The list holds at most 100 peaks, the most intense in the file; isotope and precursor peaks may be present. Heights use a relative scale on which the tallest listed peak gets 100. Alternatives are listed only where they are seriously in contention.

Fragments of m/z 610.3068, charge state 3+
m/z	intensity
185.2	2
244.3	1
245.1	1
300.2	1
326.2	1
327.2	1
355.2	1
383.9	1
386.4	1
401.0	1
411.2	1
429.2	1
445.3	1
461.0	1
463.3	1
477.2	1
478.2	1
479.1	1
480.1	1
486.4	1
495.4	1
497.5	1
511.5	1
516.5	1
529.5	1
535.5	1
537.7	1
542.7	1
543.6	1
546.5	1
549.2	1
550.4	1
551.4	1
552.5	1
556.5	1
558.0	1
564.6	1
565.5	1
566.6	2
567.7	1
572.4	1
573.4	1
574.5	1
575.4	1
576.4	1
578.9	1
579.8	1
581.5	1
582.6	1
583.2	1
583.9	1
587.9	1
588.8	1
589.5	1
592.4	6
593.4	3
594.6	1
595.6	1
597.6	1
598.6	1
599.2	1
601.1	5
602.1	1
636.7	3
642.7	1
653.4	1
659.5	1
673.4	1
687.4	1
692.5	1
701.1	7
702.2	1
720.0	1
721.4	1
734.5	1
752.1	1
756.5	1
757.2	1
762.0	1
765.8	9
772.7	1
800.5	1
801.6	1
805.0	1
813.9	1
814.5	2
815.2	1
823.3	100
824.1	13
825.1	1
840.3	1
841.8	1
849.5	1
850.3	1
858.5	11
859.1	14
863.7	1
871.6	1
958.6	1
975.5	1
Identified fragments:
y11++	636.7
y12++	701.1
y13++	765.8
y14++	823.3
y15++	858.5
Putative IDs: {"LADEEDVVSAFHQLQK": "99%"}
Mods: none; Elemental formula: C80H125N21O28; Calculated monoisotopic mass: 1827.9003 Da; Error: -0.9 ppm; Intensity explained: 57%; Precursor neutral mass: 1827.899 Da

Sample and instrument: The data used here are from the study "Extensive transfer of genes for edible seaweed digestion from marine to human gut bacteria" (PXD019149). The sample is from Bacteroides thetaiotaomicron. Conditions of this sample: strain: 3731. Protein cleavage by trypsin. Spectra were acquired on LTQ Orbitrap Classic. The fragment scans are low resolution (about ±0.5 m/z).